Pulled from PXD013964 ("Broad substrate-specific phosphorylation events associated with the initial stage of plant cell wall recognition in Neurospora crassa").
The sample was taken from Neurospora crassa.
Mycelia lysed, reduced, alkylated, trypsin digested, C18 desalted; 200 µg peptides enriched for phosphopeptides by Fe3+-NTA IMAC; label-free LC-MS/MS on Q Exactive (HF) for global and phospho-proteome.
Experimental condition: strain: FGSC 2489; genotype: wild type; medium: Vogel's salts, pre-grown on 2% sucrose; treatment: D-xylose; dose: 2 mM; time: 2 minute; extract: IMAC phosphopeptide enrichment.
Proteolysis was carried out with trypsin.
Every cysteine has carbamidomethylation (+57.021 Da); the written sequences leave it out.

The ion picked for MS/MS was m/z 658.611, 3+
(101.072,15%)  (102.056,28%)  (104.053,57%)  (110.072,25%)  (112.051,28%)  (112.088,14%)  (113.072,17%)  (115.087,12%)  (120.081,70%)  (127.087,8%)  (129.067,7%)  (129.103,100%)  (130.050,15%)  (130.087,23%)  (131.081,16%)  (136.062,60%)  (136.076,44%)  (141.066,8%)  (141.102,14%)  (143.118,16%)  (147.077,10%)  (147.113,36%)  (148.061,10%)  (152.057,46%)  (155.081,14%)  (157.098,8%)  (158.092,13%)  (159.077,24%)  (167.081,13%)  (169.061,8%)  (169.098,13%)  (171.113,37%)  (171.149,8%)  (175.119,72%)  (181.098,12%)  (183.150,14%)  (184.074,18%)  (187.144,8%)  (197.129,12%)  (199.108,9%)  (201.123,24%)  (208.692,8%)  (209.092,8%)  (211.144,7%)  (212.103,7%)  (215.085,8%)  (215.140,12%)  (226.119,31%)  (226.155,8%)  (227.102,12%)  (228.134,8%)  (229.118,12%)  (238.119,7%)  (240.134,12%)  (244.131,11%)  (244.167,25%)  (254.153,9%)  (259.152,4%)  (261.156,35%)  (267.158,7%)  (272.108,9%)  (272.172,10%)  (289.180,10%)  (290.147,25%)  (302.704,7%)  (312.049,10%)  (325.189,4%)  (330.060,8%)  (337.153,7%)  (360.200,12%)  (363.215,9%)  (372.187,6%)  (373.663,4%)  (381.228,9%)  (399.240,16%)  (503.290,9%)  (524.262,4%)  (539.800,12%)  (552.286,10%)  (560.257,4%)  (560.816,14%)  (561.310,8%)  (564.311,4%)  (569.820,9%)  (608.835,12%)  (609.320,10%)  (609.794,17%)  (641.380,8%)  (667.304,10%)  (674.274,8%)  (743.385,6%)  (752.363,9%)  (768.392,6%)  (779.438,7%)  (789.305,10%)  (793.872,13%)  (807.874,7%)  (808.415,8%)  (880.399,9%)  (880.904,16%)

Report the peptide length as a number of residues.
A total of 17 residues.

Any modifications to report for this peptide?
Yes; phosphorylation on T4.

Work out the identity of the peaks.
102.06 is imm(E), 104.05 is imm(M), 112.09 is imm(R-NH3), 129.10 is y1-H2O, 130.09 is y1-NH3, 131.08 is y2^2, 141.07 is b2-H2O, 147.11 is y1, 159.08 is b2, 244.13 is y2-NH3, 261.16 is y2, 272.11 is b3-H2O, 372.19 is y3-H2O, 503.29 is y4, 609.79 is y10^2, 667.30 is y11^2, 752.36 is y13^2, 793.87 is y14-H3PO4^2

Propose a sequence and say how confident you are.
TGMT[+79.9663]GLDDADREELENK
Posterior probability: 98%
Runners-up: none